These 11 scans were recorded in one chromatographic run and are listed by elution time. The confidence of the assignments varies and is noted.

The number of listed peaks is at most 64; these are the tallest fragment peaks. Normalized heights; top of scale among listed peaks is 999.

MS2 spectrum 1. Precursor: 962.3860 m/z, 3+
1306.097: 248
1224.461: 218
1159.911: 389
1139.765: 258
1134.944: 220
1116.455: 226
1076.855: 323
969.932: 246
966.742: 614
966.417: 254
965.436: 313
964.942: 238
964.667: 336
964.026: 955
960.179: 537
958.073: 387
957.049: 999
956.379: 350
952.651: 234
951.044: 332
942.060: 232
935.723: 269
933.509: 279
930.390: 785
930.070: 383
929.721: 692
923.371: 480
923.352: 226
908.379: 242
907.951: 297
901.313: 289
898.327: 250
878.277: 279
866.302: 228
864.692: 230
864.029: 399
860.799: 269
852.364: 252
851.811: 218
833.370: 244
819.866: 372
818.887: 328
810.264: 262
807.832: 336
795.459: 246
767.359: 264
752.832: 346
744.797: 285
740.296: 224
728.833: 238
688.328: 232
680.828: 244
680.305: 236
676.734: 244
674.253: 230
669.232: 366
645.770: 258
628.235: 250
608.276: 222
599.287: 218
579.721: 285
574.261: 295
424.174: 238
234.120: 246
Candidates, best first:
1) LHNENAEM[Oxidation]DS[Phospho]DSSSSGTETDLHGSLR	35%
2) LHNENAEM[Oxidation]DSDSSSSGTET[Phospho]DLHGSLR	5%
The peaks do not settle the modification site.
Measured neutral mass: 2884.136 Da
Interpreted peaks (first sequence): precursor-H3PO4 3+ = 929.721 | precursor-H2O 3+ = 956.379 | y15 2+ = 767.359 | b11 2+ = 676.734 | y17 2+ = 908.379 | b5 = 608.276

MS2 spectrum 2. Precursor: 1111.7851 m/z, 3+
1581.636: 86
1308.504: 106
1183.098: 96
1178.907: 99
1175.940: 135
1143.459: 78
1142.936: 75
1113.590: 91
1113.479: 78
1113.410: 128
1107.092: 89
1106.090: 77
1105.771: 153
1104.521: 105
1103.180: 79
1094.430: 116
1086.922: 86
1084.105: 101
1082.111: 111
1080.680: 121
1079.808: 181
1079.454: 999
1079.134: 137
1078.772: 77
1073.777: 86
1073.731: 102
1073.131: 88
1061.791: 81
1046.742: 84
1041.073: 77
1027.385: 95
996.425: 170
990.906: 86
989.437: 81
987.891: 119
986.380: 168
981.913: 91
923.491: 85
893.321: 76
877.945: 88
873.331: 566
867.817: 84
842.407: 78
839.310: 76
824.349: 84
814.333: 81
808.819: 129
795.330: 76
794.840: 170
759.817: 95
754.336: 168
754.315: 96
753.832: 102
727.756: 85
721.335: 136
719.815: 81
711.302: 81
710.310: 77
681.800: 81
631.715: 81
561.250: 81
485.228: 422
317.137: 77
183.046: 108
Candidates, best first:
1) RC[Carbamidomethyl]PAPGDTQHS[Phospho]EEAEPEPSQEAESGSWER	65%
2) RC[Carbamidomethyl]PAPGDT[Phospho]QHSEEAEPEPSQEAESGSWER	25%
The peaks do not settle the modification site.
Protein: Mucin-5AC (MUC5AC, P98088); Measured neutral mass: 3332.333 Da
Interpreted peaks (first sequence): b15 2+ = 873.331 | b4 = 485.228 | y14 2+ = 794.840 | b7 = 754.336 | b17 2+ = 986.380 | precursor-H2O 3+ = 1105.771 | precursor-H3PO4 3+ = 1079.134 | y6 = 721.335 | y20 2+ = 1175.940 | b14 2+ = 808.819 | b14-H3PO4 2+ = 759.817 | b15-H3PO4 2+ = 824.349 | y12 2+ = 681.800 | b2 = 317.137 | precursor-NH3 3+ = 1106.090

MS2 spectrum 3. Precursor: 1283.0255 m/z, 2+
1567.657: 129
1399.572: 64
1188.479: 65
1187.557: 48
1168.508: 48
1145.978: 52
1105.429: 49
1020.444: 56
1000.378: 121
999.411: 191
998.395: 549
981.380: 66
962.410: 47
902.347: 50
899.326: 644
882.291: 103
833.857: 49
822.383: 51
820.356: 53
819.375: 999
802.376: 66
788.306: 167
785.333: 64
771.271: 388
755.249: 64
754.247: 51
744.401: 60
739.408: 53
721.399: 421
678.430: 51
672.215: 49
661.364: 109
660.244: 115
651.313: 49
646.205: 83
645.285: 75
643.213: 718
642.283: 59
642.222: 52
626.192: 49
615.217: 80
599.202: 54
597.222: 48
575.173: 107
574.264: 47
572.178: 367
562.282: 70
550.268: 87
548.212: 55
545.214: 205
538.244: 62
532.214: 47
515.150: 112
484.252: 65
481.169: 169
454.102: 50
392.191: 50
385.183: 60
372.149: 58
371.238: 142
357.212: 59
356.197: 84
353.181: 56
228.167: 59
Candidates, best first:
1) [Gln->pyro-Glu]-QENC[Carbamidomethyl]GAQQVPAGPGTST[Phospho]PPSS[Phospho]PVR	80%
2) [Gln->pyro-Glu]-QENC[Carbamidomethyl]GAQQVPAGPGT[Phospho]STPPSS[Phospho]PVR	10%
3) [Gln->pyro-Glu]-QENC[Carbamidomethyl]GAQQVPAGPGTS[Phospho]TPPSS[Phospho]PVR	5%
4) [Gln->pyro-Glu]-QENC[Carbamidomethyl]GAQQVPAGPGTST[Phospho]PPS[Phospho]SPVR	5%
The peaks do not settle the modification site.
Protein: tRNA-dihydrouridine(47) synthase [NAD(P)(+)]-like (DUS3L, Q96G46); Measured neutral mass: 2564.036 Da
Interpreted peaks (first sequence): y7 = 819.375 | b6 = 643.213 | b8 = 899.326 | b9 = 998.395 | y7-H3PO4 = 721.399 | b7 = 771.271 | b5 = 572.178 | y3 = 371.238 | y15 = 1567.657 | y8 = 1000.378 | b4 = 515.150 | b8-NH3 = 882.291 | a6 = 615.217 | b9-NH3 = 981.380 | y10 = 1188.479 | y13 = 1399.572 | y4 = 538.244 | int(GAQQ) = 385.183 | int(PSS[Phospho]PV) = 548.212 | b7-NH3 = 754.247 | b6-NH3 = 626.192 | y16 2+ = 833.857

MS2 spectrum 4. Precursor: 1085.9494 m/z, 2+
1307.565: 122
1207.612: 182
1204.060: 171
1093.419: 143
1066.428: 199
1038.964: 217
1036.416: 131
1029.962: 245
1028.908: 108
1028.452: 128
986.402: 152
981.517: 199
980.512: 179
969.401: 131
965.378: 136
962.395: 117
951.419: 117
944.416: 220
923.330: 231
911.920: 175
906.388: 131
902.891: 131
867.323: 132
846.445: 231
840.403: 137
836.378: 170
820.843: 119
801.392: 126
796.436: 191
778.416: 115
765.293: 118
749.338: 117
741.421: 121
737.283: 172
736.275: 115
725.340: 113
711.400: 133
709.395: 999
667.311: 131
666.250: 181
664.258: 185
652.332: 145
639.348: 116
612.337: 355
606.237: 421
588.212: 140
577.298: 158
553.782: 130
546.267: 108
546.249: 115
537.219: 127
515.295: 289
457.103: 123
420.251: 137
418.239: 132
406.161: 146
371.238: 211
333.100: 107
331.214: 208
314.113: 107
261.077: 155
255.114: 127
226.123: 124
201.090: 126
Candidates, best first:
1) EAFEEMEGTS[Phospho]PSSPPPSGVR	85%
2) EAFEEMEGT[Phospho]SPSSPPPSGVR	15%
The peaks do not settle the modification site.
PTMs: phosphorylation on S10; Mass error: -3.8 ppm; Protein: Tensin-1 (TNS1, Q9HBL0); Measured neutral mass: 2169.884 Da; Order not shown by the fragments: E1-A2, F3-E5, E7-G8, T9-S10, P11-S12, G18-R20
Interpreted peaks (first sequence): y7 = 709.395 | b5 = 606.237 | y6 = 612.337 | y5 = 515.295 | b8 = 923.330 | y3 = 331.214 | y10 M+1 = 981.517 | y8 = 796.436 | y13-H3PO4 = 1207.612 | y10 = 980.512 | b6 = 737.283 | int(FEE) = 406.161 | b10-H3PO4 = 1093.419 | y4 = 418.239 | b2 = 201.090 | y8-H2O = 778.416

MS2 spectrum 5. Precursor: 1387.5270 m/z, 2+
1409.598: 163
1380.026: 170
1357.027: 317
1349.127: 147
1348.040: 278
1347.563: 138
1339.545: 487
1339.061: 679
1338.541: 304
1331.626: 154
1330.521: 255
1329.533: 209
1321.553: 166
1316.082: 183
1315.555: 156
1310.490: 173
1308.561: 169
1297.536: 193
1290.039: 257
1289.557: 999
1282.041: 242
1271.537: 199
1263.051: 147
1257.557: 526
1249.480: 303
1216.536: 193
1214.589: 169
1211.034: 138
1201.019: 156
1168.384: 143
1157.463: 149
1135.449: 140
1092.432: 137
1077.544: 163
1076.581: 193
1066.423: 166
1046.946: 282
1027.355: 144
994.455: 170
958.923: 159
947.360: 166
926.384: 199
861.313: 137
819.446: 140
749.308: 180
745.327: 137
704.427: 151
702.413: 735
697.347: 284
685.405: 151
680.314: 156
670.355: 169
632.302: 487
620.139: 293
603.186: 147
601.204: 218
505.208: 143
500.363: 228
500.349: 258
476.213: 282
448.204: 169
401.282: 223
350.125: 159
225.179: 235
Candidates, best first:
1) M[Oxidation]ENLKEEEDDDS[Phospho]S[Phospho]TASDSDVLIR	20%
2) M[Oxidation]ENLKEEEDDDS[Phospho]STAS[Phospho]DSDVLIR	15%
3) M[Oxidation]ENLKEEEDDDS[Phospho]ST[Phospho]ASDSDVLIR	10%
4) M[Oxidation]ENLKEEEDDDSS[Phospho]TAS[Phospho]DSDVLIR	5%
The peaks do not settle the modification site.
Measured neutral mass: 2773.039 Da
Interpreted peaks (first sequence): y6 = 702.413 | b5 = 632.302 | precursor-H3PO4 2+ = 1338.541 | b10 = 1249.480 | b6-CH4SO = 697.347 | y4 = 500.349 | y3 = 401.282

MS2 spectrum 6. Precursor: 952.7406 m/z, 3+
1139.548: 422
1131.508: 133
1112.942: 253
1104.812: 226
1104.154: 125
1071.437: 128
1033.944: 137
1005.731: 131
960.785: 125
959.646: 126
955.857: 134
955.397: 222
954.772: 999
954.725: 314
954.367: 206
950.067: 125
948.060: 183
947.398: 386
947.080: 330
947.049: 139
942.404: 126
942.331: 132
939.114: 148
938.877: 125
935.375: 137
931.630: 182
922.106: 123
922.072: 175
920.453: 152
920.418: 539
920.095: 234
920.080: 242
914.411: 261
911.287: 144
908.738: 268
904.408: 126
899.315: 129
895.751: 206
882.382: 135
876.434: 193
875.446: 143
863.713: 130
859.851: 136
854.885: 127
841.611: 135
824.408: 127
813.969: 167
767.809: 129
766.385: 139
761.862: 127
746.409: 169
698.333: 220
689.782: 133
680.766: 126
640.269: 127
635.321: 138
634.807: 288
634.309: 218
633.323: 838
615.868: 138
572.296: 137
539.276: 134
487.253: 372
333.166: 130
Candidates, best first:
1) TKQEPSS[Phospho]QGSQS[Phospho]ALQTYELGSENVK	25%
2) TKQEPS[Phospho]SQGSQS[Phospho]ALQTYELGSENVK	20%
3) TKQEPSSQGS[Phospho]QS[Phospho]ALQTYELGSENVK	15%
4) TKQEPSS[Phospho]QGS[Phospho]QSALQTYELGSENVK	10%
The peaks do not settle the modification site.
Measured neutral mass: 2855.200 Da
Interpreted peaks (first sequence): y6 = 633.323 | y10 = 1139.548 | b4 = 487.253 | precursor-NH3 3+ = 947.080 | y11 2+ M+1 = 634.807 | precursor-H3PO4 3+ = 920.095 | y11 2+ = 634.309 | y7 = 746.409 | y8 = 875.446 | b13-H3PO4 2+ = 689.782 | b17-H3PO4 2+ = 942.404

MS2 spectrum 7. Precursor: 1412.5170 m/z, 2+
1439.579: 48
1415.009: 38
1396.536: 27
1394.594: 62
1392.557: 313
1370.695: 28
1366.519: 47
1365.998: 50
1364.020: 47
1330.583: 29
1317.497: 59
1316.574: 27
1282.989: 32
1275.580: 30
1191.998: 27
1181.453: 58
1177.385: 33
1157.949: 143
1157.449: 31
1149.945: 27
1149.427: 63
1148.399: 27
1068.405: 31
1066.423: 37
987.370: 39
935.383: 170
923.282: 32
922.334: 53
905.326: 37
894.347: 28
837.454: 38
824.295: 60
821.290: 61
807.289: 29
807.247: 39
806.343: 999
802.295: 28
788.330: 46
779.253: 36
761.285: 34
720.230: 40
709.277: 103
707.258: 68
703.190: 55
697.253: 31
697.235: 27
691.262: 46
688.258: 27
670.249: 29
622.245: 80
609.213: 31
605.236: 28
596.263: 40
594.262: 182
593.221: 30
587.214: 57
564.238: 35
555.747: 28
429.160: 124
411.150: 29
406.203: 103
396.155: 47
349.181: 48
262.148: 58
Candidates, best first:
1) QNST[Phospho]PESDYDNTPNDMEPDGMGSSR	50%
2) QNS[Phospho]TPESDYDNTPNDMEPDGMGSSR	30%
The peaks do not settle the modification site.
Protein: ARF GTPase-activating protein GIT2 (GIT2, Q14161); Measured neutral mass: 2823.019 Da
Interpreted peaks (first sequence): y8 = 806.343 | y13 = 1392.557 | y6 = 594.262 | y9 = 935.383 | int(PESD) = 429.160 | y4 = 406.203 | y2 = 262.148 | y11 = 1181.453 | int(PNDME) = 587.214 | y3 = 349.181 | y8-H2O = 788.330 | b6-NH3 = 720.230 | b7-NH3 = 807.247 | y10 = 1066.423 | y21 2+ = 1157.449 | y13-NH3 2+ = 688.258

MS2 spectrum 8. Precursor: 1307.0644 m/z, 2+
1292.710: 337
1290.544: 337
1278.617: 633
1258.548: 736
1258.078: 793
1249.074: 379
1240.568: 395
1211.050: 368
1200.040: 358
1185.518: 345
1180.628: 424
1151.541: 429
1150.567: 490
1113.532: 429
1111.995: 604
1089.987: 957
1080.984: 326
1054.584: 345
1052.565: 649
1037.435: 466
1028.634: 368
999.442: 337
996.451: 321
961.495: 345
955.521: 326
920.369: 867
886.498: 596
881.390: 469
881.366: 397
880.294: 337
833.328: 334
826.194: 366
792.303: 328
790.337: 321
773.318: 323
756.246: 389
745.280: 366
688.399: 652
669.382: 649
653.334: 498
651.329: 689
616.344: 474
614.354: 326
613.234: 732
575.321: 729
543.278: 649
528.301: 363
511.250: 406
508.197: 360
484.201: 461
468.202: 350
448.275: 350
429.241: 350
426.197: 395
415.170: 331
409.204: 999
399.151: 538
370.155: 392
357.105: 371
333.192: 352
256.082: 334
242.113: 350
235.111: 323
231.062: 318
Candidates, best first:
1) NTVDLVTTC[Carbamidomethyl]HIHS[Phospho]SSDDEIDFK	35%
2) NTVDLVTTC[Carbamidomethyl]HIHSSS[Phospho]DDEIDFK	20%
The peaks do not settle the modification site.
Measured neutral mass: 2612.114 Da
Interpreted peaks (first sequence): y3 = 409.204 | precursor-H3PO4 2+ = 1258.078 | y5 = 651.329 | b5 = 543.278 | y7 = 881.390 | y9-H2O = 1037.435

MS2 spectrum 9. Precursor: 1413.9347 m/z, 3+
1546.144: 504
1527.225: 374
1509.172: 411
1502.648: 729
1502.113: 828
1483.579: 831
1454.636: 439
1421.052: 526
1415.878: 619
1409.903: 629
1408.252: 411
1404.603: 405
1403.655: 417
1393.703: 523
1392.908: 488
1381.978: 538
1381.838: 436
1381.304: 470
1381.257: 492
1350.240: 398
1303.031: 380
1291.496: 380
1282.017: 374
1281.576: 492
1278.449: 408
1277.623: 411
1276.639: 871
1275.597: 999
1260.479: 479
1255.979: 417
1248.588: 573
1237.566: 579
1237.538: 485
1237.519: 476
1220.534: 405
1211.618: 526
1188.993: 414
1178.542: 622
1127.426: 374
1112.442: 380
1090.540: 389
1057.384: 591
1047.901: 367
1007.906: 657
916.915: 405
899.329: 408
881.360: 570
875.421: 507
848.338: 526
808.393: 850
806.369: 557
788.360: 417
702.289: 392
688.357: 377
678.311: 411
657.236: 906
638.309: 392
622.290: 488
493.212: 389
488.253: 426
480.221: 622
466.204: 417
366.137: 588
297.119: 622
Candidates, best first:
1) YGTELNQGDMKPPSYDS[Phospho]DEGNETEVQPQQNSQLM[Oxidation]WK	25%
2) YGTELNQGDMKPPS[Phospho]YDSDEGNETEVQPQQNSQLM[Oxidation]WK	20%
3) YGTELNQGDMKPPSY[Phospho]DSDEGNETEVQPQQNSQLM[Oxidation]WK	20%
4) YGTELNQGDMKPPSYDSDEGNET[Phospho]EVQPQQNSQLM[Oxidation]WK	20%
The peaks do not settle the modification site.
Protein: Striatin (STRN, O43815); Measured neutral mass: 4238.782 Da
Interpreted peaks (first sequence): y10 = 1275.597 | y6 = 808.393 | y25 2+ = 1502.113 | y3 = 480.221 | y9 = 1178.542 | b7 = 806.369 | precursor-H3PO4 3+ = 1381.257 | b11 = 1237.538 | b7-H2O = 788.360 | b23-H3PO4 2+ = 1255.979 | y11 = 1403.655 | b6 = 678.311 | precursor-NH3 3+ = 1408.252 | b11-NH3 = 1220.534 | y24-H3PO4 2+ = 1404.603 | y10 2+ = 638.309

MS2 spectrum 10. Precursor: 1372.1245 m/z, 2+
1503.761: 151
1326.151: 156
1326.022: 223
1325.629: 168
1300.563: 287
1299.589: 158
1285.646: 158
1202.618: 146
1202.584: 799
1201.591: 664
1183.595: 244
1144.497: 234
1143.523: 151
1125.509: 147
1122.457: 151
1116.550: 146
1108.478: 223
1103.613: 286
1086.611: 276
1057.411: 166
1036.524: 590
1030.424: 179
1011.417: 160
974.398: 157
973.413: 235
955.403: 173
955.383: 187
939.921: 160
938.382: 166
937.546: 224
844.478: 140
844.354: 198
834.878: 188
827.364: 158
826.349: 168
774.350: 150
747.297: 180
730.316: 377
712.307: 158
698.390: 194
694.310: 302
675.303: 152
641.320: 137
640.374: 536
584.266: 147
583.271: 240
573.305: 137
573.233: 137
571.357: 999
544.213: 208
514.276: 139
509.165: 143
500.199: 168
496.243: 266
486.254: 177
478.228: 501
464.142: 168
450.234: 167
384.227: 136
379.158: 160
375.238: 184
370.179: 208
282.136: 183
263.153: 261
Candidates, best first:
1) EPTSVSENEGISTIPS[Phospho]PVTS[Phospho]PVLSR	90%
PTMs: phosphorylation on S16 and phosphorylation on S20; Mass error: -2.1 ppm; Protein: Phospholipase DDHD1 (DDHD1, Q8NEL9); Measured neutral mass: 2742.234 Da; Order not shown by the fragments: E1-E7, S12-I14, P15-S20, P21-V22, L23-R25
Interpreted peaks: y5 = 571.357 | y11-H3PO4 M+1 = 1202.584 | y11-H3PO4 = 1201.591 | y6-H3PO4 = 640.374 | b7 = 730.316 | b5-H2O = 496.243 | b6-H2O = 583.271 | b9 = 973.413 | y9-H3PO4 = 937.546 | b8 = 844.354 | y3 = 375.238 | b10 = 1030.424 | b9-H2O = 955.403 | b8-H2O = 826.349 | b7-H2O = 712.307 | y11 = 1299.589 | b11 = 1143.523 | b11-H2O = 1125.509

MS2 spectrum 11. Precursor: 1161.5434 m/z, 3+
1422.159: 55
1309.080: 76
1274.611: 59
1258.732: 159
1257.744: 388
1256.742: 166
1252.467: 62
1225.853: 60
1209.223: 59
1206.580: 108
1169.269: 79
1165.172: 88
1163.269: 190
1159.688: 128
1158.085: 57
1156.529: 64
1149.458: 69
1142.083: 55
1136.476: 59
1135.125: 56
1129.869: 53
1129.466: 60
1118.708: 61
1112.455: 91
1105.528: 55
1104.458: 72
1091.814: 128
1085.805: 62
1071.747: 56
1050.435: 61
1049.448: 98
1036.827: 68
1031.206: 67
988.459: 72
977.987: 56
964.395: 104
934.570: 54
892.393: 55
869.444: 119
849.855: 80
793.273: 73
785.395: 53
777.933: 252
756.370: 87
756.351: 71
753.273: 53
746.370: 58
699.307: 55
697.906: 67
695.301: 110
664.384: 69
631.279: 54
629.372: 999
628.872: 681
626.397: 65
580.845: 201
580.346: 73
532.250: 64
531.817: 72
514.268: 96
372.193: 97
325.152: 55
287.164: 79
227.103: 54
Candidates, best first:
1) [Gln->pyro-Glu]-QFIAAQNLGPASGHGTPASSPSSSSLPS[Phospho]PMSPTPR	45%
Measured neutral mass: 3481.608 Da
Interpreted peaks: b8 = 869.444 | y9 = 1049.448 | b3 = 372.193 | b5 = 514.268 | b7 = 756.370 | b21-H2O 2+ = 977.987 | y7 = 785.395

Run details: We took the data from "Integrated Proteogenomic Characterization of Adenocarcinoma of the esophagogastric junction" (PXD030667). The sample analysed here came from Homo sapiens. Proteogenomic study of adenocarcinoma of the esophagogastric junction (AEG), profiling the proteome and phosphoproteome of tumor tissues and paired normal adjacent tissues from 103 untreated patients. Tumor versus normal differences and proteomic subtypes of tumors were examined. Digestion enzyme: trypsin. Measurements were performed with autoflex as the instrument.